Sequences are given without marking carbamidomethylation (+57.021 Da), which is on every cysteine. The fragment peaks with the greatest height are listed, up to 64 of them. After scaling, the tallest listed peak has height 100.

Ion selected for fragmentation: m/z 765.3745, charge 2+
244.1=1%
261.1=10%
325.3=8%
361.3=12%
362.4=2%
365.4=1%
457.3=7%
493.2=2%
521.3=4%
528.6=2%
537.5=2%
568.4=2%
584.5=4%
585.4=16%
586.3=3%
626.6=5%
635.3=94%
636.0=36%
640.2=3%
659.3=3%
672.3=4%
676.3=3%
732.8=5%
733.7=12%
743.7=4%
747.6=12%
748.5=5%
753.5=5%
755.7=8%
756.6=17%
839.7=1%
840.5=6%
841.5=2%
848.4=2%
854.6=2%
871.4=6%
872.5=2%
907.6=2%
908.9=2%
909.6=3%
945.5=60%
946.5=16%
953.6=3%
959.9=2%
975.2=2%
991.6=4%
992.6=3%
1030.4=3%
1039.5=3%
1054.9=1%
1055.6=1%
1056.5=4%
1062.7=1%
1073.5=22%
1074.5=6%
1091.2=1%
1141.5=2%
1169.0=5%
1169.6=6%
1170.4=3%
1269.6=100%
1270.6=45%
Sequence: IM(+15.99)PVQPATAEDWR
Est. probability: 99%
Theoretical neutral mass: 1528.7344 Da; Mass error: +0.0 ppm; Intensity explained: 72%; Protein match: Gamma-glutamyl phosphate reductase (proA, B1XLA4); Residues: 294-306; Stretches of unproven order: I1-M2, P3-V4, P6-A7, A9-D11, W12-R13
Assigned peaks: y2 +WR at 361.3 | y5 +AED at 676.3 | y8 +PAT at 945.5 | y9 +Q at 1073.5 | y9^2+ at 537.5 | y11 +PV at 1269.6 | y11^2+ at 635.3 | b2 +IM(+15.99) at 261.1 | b4 +PV at 457.3 | b5 +Q at 585.4 | b7 +PA at 753.5 | b11 at 1169.6 | y5-NH3 at 659.3 | y9-NH3 at 1056.5 | b5-NH3 at 568.4 | b9-H2O at 907.6 | parent-H2O^2+ at 756.6 | y2 M+1 at 362.4 | b5 M+1 at 586.3 | y8 M+1 at 946.5 | y9 M+1 at 1074.5 | b11 M+1 at 1170.4 | y11 M+1 at 1270.6

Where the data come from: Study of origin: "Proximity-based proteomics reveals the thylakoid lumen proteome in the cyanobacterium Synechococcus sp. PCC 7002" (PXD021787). Species listed for the study: Synechococcus sp. and Picosynechococcus sp. PCC 7002. The sample: strain: PCC 7002; material: cells; medium: A+ medium, 37 °C, continuous light; treatment: biotin-phenol 2.5 mM 30 min then H2O2 10 mM 1 min (APEX2 labelling); extract: streptavidin enrichment of biotinylated proteins, on-bead trypsin digest. Proteins were proteolysed with trypsin. Spectra were acquired on Q Exactive HF-X. Fragment m/z values are accurate only to about 0.5.